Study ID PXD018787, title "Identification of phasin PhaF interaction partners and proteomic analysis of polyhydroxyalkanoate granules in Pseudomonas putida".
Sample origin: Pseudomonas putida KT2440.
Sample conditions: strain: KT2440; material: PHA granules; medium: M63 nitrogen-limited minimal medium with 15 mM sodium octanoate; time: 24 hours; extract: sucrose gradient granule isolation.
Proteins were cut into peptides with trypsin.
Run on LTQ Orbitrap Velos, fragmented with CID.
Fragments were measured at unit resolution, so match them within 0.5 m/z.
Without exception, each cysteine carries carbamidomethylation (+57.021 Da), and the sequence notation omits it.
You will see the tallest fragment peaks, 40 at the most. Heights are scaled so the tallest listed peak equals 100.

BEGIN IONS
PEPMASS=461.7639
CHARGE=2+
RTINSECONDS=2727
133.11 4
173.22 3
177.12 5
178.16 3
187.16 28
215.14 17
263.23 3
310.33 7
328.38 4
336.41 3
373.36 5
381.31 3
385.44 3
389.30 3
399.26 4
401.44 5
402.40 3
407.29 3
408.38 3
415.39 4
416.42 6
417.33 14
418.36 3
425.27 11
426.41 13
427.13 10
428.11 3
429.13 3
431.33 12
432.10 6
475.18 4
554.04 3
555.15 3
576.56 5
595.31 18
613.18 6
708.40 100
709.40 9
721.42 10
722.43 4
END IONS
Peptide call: TILGIDYK (confidence 98%)
Modifications: none
Calculated monoisotopic mass: 921.5171 Da
Fragment assignments: 425.27 (y3) | 595.31 (y5) | 708.40 (y6) | 215.14 (b2) | 328.38 (b3) | 385.44 (b4) | 407.29 (y3-H2O) | 187.16 (a2) | 709.40 (y6 M+1)